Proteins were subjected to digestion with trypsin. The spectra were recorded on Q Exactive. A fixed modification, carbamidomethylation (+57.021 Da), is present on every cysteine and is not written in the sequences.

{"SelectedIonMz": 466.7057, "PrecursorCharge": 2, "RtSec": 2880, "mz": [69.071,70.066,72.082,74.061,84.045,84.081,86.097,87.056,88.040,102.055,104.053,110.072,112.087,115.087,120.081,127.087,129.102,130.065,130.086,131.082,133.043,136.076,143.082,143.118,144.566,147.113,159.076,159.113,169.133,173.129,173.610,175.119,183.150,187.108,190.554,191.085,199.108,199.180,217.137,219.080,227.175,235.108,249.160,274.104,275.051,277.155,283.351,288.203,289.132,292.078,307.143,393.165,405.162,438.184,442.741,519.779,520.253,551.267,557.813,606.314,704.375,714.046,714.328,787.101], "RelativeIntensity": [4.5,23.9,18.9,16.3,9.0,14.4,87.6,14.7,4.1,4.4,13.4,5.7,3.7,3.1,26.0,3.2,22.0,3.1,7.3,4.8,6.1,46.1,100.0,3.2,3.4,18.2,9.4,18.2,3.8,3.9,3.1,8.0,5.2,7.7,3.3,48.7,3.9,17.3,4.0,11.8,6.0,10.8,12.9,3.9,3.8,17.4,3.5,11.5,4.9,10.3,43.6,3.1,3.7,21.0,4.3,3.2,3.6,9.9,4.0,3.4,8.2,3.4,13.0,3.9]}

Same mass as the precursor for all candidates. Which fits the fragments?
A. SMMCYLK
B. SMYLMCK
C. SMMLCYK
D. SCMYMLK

It's B: SMYLMCK.

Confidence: high, 99%
Fragment assignments:
imm K-NH3 84.081
imm L/I 86.097
imm M 104.053
y1-H2O 129.102
y1-NH3 130.086
imm C(cam) 133.043
imm Y 136.076
y1 147.113
a2 191.085
b2 219.080
y2-H2O 289.132
y2 307.143
internal-LMC 405.162
y3 438.184
y4 551.267
y5 714.328